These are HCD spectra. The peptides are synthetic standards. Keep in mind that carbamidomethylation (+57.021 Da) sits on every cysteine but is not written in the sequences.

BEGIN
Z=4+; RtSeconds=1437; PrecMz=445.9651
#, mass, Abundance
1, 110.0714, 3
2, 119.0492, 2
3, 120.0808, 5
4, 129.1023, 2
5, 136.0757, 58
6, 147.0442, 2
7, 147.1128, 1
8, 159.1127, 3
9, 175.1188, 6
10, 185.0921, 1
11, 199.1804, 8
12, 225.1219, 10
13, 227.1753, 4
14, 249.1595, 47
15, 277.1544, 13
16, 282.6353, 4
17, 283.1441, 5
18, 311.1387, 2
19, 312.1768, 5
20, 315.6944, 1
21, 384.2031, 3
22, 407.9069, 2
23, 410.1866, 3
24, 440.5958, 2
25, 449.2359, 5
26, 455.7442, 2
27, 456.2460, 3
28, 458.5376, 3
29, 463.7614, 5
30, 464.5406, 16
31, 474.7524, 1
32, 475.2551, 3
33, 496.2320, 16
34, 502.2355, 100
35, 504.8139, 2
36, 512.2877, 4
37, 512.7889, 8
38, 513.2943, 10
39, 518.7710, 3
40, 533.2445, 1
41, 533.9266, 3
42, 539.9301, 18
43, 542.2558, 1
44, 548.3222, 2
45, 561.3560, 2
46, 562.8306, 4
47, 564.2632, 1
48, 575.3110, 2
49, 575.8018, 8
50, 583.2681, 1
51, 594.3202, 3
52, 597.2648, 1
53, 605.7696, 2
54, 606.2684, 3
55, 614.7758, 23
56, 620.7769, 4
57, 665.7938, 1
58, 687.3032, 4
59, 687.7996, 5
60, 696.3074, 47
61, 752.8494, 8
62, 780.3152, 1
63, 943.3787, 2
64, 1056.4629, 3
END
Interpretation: YLLYYRSEEDHHR, high
Modifications: none
Formula: C80H113N23O24
Calculated monoisotopic mass: 1779.8329 Da
Matched intensity: 75%
Observed mass: 1779.831 Da
Fragment ions:
imm(H) 110.0714
imm(Y) 136.0757
y1 175.1188
int. LL-28 199.1804
y3^2 225.1219
int. LL 227.1753
a2 249.1595
b2 277.1544
y4^2 282.6353
y2 312.1768
y9^3 410.1866
y3 449.2359
y10^3 464.5406
y11^3 502.2355
y8^2 533.2445
y12^3 539.9301
y4 564.2632
y9-18^2 605.7696
y9-17^2 606.2684
y9^2 614.7758
y10-18^2 687.3032
y10-17^2 687.7996
y10^2 696.3074
y11^2 752.8494